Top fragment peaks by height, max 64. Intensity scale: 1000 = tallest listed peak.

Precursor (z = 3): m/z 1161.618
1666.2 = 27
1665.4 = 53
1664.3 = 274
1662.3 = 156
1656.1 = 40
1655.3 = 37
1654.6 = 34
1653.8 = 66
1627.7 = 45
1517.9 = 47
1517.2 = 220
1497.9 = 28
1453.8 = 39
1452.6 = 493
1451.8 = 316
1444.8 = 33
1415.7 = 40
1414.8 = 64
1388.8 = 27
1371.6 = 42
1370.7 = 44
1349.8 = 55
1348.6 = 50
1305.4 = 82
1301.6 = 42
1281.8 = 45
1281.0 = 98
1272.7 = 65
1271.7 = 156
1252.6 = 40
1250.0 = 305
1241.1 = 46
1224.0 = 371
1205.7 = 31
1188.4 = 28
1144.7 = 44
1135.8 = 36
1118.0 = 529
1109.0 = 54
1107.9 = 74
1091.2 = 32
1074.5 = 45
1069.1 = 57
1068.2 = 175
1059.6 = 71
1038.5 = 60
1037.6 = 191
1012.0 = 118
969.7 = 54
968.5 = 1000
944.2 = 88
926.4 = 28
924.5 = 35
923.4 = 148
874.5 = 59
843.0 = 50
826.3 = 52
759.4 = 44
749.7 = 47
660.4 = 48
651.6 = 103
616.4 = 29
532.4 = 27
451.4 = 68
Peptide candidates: {"[TMTpro]-NIQVDEANLLTWQGLIVPDNPPYDK[TMTpro] with a sodium ion in place of a proton (+21.982 Da) (unlocalised)": "low"}
Interpreted peaks:
451.4	y1
532.4	b2
651.6	b9(2+)
660.4	b3
759.4	b4
826.3	y4
874.5	b5
923.4	y5
924.5	y5 M+1
944.2	b14(2+)
1037.6	y6
1038.5	y6 M+1
1074.5	b7
1224.0	b19(2+)
1271.7	y8
1272.7	y8 M+1
1281.0	b20(2+)
1301.6	b9
1305.4	y20(2+)
1370.7	y9
1371.6	y9 M+1
1414.8	b10
1415.7	b10 M+1
1497.9	b11-H2O
1517.2	b24(2+)
1653.8	y12
1654.6	y12 M+1

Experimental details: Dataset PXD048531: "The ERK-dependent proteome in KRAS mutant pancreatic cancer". Species of origin: Homo sapiens. The sample: material: cultured cells; health: pancreatic ductal adenocarcinoma (KRAS mutant); extract: total peptides (global proteome); multiplexed conditions: SCH772984 1 uM vs vehicle (DMSO), 1 h and 24 h; fraction: 8. Cleavage enzyme: trypsin. These are CID spectra acquired on Orbitrap Fusion Lumos. Expect fragment mass errors of up to 0.5 m/z.